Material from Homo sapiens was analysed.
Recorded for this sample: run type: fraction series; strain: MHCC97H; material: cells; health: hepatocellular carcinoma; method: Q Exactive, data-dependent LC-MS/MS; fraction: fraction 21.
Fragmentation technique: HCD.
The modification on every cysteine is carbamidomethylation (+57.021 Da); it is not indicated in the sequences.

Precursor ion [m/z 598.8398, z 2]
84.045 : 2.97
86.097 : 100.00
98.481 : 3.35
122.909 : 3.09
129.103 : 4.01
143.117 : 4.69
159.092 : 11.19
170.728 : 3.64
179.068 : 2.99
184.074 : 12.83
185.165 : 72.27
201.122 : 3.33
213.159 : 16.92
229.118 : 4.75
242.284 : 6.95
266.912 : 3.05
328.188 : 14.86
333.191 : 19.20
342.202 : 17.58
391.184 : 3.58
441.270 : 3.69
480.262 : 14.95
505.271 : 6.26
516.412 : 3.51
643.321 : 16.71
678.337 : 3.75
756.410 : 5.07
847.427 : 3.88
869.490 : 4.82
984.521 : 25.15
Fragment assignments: 333.191 [y2+] | 480.262 [y3+] | 643.321 [y4+] | 756.410 [y5+] | 869.490 [y6+] | 984.521 [y7+] | 213.159 [b2+] | 328.188 [b3+] | 441.270 [b4+] | 129.103 [y1-H2O+] | 185.165 [a2+] | 201.122 [internal DL-CO] | 229.118 [internal DL] | 342.202 [internal DLI] | 86.097 [immonium L/I] | 159.092 [immonium W]
Best match: LVDLIYFWK (99%)
Chemical formula: C62H89N11O13 | Calculated monoisotopic mass: 1195.6641 Da | Explained intensity: 84% | Backbone bonds with an ion: 6 of 8 | Source protein: LIM and cysteine-rich domains protein 1 (LMCD1, Q9NZU5) | Neutral mass: 1195.665 Da